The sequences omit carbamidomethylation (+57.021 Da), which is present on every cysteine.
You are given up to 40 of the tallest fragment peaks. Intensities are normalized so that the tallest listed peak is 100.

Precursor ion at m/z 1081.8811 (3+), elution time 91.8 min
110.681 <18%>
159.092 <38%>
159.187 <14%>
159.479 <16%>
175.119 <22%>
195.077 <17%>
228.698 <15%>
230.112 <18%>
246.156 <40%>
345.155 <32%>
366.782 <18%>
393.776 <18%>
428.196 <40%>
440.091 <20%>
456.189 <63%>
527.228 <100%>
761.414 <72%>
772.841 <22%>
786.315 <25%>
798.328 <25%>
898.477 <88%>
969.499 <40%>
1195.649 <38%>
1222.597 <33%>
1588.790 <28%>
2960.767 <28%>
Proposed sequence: QTGWAM(+15.99)LASNSVQEVMDLAIIAHTATLEAR
Certainty: 30%
Alternative assignments: QTGWAMLASNSVQEVM(+15.99)DLAIIAHTATLEAR (prob. 25%); something unlisted (prob. 45%)
Too few site-determining ions to place the modification firmly.
Precursor neutral mass: 3242.621 Da
Explained peaks, taking the likeliest candidate:
175.119  y1
246.156  y2
761.414  y7
898.477  y8
969.499  y9
230.112  b2
456.189  b4-NH3
527.228  b5-NH3
345.155  internal TGW
159.092  imm. W

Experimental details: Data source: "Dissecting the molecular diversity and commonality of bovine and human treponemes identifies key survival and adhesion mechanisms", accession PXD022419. The sample: material: cell pellet. Peptides were generated by digestion with trypsin. Source instrument: Q Exactive.